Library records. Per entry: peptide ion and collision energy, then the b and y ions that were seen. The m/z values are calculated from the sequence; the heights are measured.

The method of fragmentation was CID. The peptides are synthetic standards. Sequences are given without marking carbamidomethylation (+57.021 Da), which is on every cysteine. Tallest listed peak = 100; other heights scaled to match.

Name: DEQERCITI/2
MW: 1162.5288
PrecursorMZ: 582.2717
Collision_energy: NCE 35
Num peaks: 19
233.150 21 y2
245.077 1 b2
331.686 1 y5++
346.234 2 y3
373.135 1 b3
396.208 1 y6++
409.659 2 b6++
460.237 7 y7++
466.201 5 b7++
502.178 3 b4
506.264 3 y4
516.724 100 b8++
658.279 5 b5
662.365 2 y5
791.408 3 y6
818.310 2 b6
919.467 2 y7
931.394 43 b7
1032.442 6 b8

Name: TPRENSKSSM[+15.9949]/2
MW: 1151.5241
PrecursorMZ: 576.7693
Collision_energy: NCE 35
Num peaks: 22
166.053 8 y1
199.108 1 b2
253.085 7 y2
278.126 2 y5++
340.117 6 y3
343.167 1 b6++
355.209 3 b3
407.214 4 b7++
450.730 7 b8++
468.212 6 y4
477.719 7 y8++
494.246 41 b9++
526.245 11 y9++
555.244 100 y5
598.294 3 b5
669.287 2 y6
685.326 6 b6
798.330 2 y7
813.421 17 b7
900.453 2 b8
954.431 1 y8
987.485 16 b9

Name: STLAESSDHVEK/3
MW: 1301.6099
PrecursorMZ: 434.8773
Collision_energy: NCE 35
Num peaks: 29
138.581 1 y2++
147.113 1 y1
188.116 1 y3++
189.087 15 b2
256.645 6 y4++
276.155 1 y2
302.171 3 b3
314.158 1 y5++
357.674 1 y6++
373.208 2 b4
375.224 2 y3
401.190 13 y7++
464.704 1 b9++
465.712 6 y8++
512.283 2 y4
514.238 1 b10++
557.772 100 y10++
578.759 5 b11++
589.283 1 b6
608.296 4 y11++
627.310 1 y5
676.315 1 b7
714.342 1 y6
791.342 1 b8
801.374 3 y7
928.401 1 b9
930.416 1 y8
1001.453 1 y9
1027.469 1 b10

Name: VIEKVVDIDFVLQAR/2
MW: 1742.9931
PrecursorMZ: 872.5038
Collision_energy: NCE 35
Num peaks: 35
246.156 1 y2
342.202 8 b3
374.215 11 y3
392.234 1 b7++
470.297 16 b4
481.277 1 y8++
487.299 22 y4
506.290 3 b9++
569.366 48 b5
586.367 14 y5
588.325 4 y10++
629.358 6 b11++
637.859 4 y11++
668.434 33 b6
701.906 23 y12++
733.436 49 y6
749.929 10 b13++
766.428 17 y13++
783.461 56 b7
785.448 18 b14++
822.970 18 y14++
848.462 63 y7
896.545 20 b8
961.547 65 y8
1011.572 19 b9
1076.573 57 y9
1158.641 11 b10
1175.642 100 y10
1257.709 9 b11
1274.710 41 y11
1370.793 9 b12
1402.805 3 y12
1498.852 5 b13
1531.848 4 y13
1569.889 16 b14

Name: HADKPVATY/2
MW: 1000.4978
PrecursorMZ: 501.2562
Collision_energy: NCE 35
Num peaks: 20
182.081 38 y1
209.103 63 b2
275.143 3 b5++
283.129 69 y2
324.130 26 b3
324.677 26 b6++
354.166 9 y3
360.195 46 b7++
410.719 100 b8++
432.727 2 y8++
452.225 16 b4
453.234 6 y4
549.278 2 b5
550.287 19 y5
648.346 59 b6
678.382 16 y6
719.383 85 b7
793.409 75 y7
820.431 19 b8
864.446 54 y8

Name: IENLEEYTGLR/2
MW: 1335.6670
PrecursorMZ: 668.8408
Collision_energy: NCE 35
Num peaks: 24
243.134 21 b2
288.203 3 y2
305.171 1 y5++
345.224 25 y3
357.177 28 b3
369.693 1 y6++
434.214 1 y7++
446.272 30 y4
470.261 25 b4
490.756 1 y8++
547.777 16 y9++
599.304 22 b5
609.336 45 y5
612.299 8 y10++
728.346 14 b6
738.378 66 y6
867.421 100 y7
891.409 9 b7
980.505 22 y8
992.457 12 b8
1049.479 3 b9
1094.548 72 y9
1162.563 10 b10
1223.590 3 y10

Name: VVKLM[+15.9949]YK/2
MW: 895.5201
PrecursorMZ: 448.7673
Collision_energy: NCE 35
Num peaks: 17
147.113 1 y1
199.144 15 b2
220.665 1 b4++
285.651 1 y4++
294.183 1 b5++
310.176 4 y2
327.239 1 b3
349.699 54 y5++
375.715 1 b6++
399.233 30 y6++
440.323 10 b4
457.212 6 y3
570.296 38 y4
587.359 2 b5
698.391 100 y5
750.422 4 b6
797.459 7 y6

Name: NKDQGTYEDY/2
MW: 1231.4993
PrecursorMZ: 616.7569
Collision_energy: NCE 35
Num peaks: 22
182.081 9 y1
243.145 13 b2
272.130 1 b5++
297.108 48 y2
322.654 1 b6++
358.172 10 b3
404.185 1 b7++
426.151 14 y3
468.707 9 b8++
486.231 42 b4
526.220 100 b9++
543.252 13 b5
589.214 46 y4
644.300 61 b6
690.262 12 y5
747.283 41 y6
807.363 58 b7
875.342 14 y7
936.406 93 b8
990.369 54 y8
1051.433 65 b9
1118.464 3 y9

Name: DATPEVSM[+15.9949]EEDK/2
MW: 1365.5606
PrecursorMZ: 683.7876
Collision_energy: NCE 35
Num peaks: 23
262.140 1 y2
288.119 7 b3
385.172 1 b4
391.182 1 y3
427.184 1 y7++
491.705 1 y8++
514.214 1 b5
520.225 1 y4
540.232 100 y9++
590.756 24 y10++
613.283 5 b6
626.274 1 y11++
667.260 2 y5
700.315 1 b7
754.292 10 y6
847.350 1 b8
853.361 3 y7
976.393 5 b9
982.403 1 y8
1079.456 38 y9
1105.435 7 b10
1180.504 1 y10
1220.462 1 b11

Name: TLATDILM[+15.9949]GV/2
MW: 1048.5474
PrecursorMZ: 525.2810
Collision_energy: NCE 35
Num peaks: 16
175.108 21 y2
215.139 28 b2
286.176 6 b3
322.143 49 y3
387.224 11 b4
435.227 100 y4
502.251 88 b5
548.311 18 y5
615.335 93 b6
663.338 8 y6
728.419 43 b7
764.386 7 y7
835.423 23 y8
875.454 62 b8
932.476 29 b9
948.507 1 y9

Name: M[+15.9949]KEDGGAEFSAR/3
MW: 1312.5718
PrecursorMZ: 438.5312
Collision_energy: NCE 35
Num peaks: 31
167.098 1 y3++
175.119 4 y1
203.094 1 b3++
240.632 16 y4++
246.156 8 y2
276.138 2 b2
289.118 1 b5++
305.153 6 y5++
317.629 2 b6++
333.188 36 y3
340.672 5 y6++
353.147 31 b7++
369.182 2 y7++
397.693 1 y8++
405.180 3 b3
417.669 100 b8++
455.207 1 y9++
480.257 78 y4
491.203 25 b9++
520.207 3 b4
534.719 5 b10++
570.237 2 b11++
577.229 2 b5
583.775 1 y11++
609.299 24 y5
634.250 8 b6
680.336 1 y6
705.287 17 b7
737.358 1 y7
794.379 1 y8
834.330 8 b8

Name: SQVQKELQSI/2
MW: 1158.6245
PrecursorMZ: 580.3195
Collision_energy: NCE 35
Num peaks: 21
216.098 36 b2
219.134 41 y2
286.164 1 b5++
315.166 21 b3
347.193 16 y3
407.227 4 b7++
423.240 1 y7++
443.225 14 b4
460.277 10 y4
471.256 25 b8++
472.774 15 y8++
514.772 63 b9++
571.320 100 b5
589.319 3 y5
700.362 14 b6
717.414 27 y6
813.446 43 b7
845.473 36 y7
941.505 96 b8
944.541 56 y8
1028.537 4 b9

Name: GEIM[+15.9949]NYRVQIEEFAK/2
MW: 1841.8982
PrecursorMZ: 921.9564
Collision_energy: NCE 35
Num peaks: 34
300.155 3 b3
365.218 16 y3
440.703 3 b7++
447.191 7 b4
482.261 4 y8++
490.237 6 b8++
494.261 20 y4
554.266 8 b9++
560.311 5 y9++
561.234 8 b5
623.304 36 y5
675.330 17 b11++
698.865 25 y11++
724.297 1 b6
736.388 30 y6
739.851 30 b12++
813.385 24 b13++
828.924 100 y13++
848.904 59 b14++
864.446 35 y7
880.398 94 b7
893.446 38 y14++
963.515 21 y8
979.467 16 b8
1107.525 22 b9
1119.616 13 y9
1220.609 42 b10
1282.679 9 y10
1349.652 30 b11
1396.722 6 y11
1478.694 26 b12
1625.763 16 b13
1656.841 1 y13
1696.800 27 b14

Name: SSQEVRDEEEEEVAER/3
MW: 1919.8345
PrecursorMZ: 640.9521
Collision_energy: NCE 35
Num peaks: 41
188.103 1 y3++
237.637 1 y4++
302.158 1 y5++
303.130 1 b3
304.162 16 y2
344.175 1 b6++
366.680 2 y6++
375.199 55 y3
431.201 3 y7++
432.173 7 b4
466.209 8 b8++
474.267 54 y4
495.722 5 y8++
530.731 32 b9++
531.241 32 b5
560.244 3 y9++
595.252 39 b10++
603.310 51 y5
617.757 8 y10++
659.773 28 b11++
687.342 8 b6
695.808 29 y11++
724.295 100 b12++
732.352 33 y6
745.342 32 y12++
773.829 63 b13++
802.369 3 b7
809.863 56 y13++
861.395 24 y7
873.869 55 b15++
873.892 55 y14++
917.409 3 y15++
931.412 9 b8
990.437 6 y8
1060.454 13 b9
1119.480 1 y9
1189.497 9 b10
1234.507 1 y10
1318.539 2 b11
1447.582 1 b12
1618.719 1 y13